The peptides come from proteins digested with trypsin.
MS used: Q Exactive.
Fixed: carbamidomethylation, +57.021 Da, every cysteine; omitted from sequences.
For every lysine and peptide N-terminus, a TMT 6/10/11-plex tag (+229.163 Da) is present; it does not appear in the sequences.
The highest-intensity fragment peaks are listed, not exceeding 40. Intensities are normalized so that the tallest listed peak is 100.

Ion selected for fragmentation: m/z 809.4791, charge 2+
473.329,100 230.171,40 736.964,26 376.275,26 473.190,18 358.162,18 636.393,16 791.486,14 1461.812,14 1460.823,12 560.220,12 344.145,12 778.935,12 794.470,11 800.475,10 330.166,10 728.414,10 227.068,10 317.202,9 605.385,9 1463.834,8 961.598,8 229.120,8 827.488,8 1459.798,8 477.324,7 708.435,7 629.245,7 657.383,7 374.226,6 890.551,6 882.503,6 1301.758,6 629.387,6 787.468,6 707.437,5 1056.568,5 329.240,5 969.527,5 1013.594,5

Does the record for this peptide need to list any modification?
No, nothing to report.

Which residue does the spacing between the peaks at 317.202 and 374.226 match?
The interval measures 57.024 and matches glycine (G), residue mass 57.021.

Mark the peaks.
y1 +K (376.275) | y2 +T (477.324) | y3 +Q (605.385) | y5 +SV (791.486) | y6 +V (890.551) | y7 +A (961.598) | y11 (1301.758) | b1 +S (317.202) | b2 +G (374.226) | b5 +PSV (657.383) | b6 +A (728.414) | b7 +V (827.488) | b9 +SV (1013.594) | a5 (629.387) | prec-H2O++ (800.475) | intact tag (230.171)

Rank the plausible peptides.
#1 SGPSVAVSVQTK (prob. 0.99)

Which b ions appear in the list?
b1, b2, b5, b6, b7 and b9.